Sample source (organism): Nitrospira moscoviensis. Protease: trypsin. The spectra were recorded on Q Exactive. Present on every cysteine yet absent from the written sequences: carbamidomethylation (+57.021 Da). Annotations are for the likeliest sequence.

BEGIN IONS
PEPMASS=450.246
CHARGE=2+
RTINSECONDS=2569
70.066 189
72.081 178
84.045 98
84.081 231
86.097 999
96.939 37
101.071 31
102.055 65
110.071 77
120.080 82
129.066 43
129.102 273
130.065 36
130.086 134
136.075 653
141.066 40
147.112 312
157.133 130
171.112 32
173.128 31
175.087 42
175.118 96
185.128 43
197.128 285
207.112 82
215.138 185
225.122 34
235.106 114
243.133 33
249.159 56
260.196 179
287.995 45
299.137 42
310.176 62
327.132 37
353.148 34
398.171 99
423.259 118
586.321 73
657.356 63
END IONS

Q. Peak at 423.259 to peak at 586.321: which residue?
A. It works out to 163.062, which fits tyrosine (Y) (residue mass 163.063).

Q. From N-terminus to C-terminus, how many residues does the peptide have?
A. 7 residues long.

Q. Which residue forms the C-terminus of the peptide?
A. Lysine [K].

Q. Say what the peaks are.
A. 147.112 is y1 | 260.196 is y2 | 423.259 is y3 | 586.321 is y4 | 657.356 is y5 | 243.133 is b2 | 129.102 is y1-18 | 130.086 is y1-17 | 225.122 is b2-18 | 102.055 is a1 | 215.138 is a2 | 157.133 is int LA-28 | 185.128 is int LA | 207.112 is int AY-28 | 235.106 is int AY | 299.137 is int YY-28 | 327.132 is int YY | 398.171 is int AYY | 84.045 is E-18 immonium | 84.081 is K-17 immonium | 86.097 is L/I immonium | 136.075 is Y immonium

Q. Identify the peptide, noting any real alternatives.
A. ELAYYLK
Assignment confidence: secure, 99%
Other candidates: none